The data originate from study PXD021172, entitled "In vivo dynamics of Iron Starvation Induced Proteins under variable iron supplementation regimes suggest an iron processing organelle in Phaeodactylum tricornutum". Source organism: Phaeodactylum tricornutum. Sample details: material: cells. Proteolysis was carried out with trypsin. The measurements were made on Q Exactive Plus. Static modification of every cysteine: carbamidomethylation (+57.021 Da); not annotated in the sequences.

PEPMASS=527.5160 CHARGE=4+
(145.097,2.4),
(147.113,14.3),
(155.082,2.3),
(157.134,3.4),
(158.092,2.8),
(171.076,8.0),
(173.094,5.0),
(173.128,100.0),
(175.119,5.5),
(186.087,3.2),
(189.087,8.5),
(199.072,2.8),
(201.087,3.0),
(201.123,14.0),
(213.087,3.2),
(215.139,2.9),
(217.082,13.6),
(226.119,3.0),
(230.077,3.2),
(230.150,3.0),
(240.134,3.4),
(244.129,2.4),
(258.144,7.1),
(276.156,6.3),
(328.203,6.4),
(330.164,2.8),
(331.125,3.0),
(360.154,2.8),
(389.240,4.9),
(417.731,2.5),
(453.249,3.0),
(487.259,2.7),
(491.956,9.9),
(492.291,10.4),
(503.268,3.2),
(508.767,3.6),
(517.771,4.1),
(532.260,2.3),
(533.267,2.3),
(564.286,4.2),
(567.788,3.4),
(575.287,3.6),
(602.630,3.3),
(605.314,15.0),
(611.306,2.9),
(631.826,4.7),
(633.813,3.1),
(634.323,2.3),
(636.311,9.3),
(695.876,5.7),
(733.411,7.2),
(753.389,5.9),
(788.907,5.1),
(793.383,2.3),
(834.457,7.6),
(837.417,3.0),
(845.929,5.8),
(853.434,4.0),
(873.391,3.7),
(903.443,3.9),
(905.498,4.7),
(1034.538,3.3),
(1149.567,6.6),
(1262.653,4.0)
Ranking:
  SLTDNADKLDEATKSEIEK (99%)
Modifications: none; Formula: C87H147N23O37; Monoisotopic mass: 2106.0328 Da; Mass error: +1.0 ppm; Explained intensity: 79%; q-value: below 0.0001; Precursor neutral mass: 2106.035 Da; Order not fixed by the main ion series: S1-L2, S15-E16
Identified fragments: 147.113 y1, 276.156 y2, 389.240 y3, 605.314 y5, 733.411 y6, 834.457 y7, 417.731 y7^2, 905.498 y8, 453.249 y8^2, 1034.538 y9, 517.771 y9^2, 1149.567 y10, 575.287 y10^2, 1262.653 y11, 631.826 y11^2, 695.876 y12^2, 753.389 y13^2, 788.907 y14^2, 845.929 y15^2, 564.286 y15^3, 903.443 y16^2, 602.630 y16^3, 636.311 y17^3, 201.123 b2, 611.306 b17^3, 258.144 y2-18, 508.767 y9-18^2, 837.417 y15-17^2, 173.128 a2, 145.097 int(AT-28), 155.082 int(AT-18), 158.092 int(NA-28), 173.094 int(AT), 186.087 int(NA), 189.087 int(TD-28), 199.072 int(TD-18), 201.087 int(EA), 215.139 int(LT), 217.082 int(TD), 230.077 int(DN), 230.150 int(TK), 244.129 int(DK), 330.164 int(LTD), 331.125 int(TDN)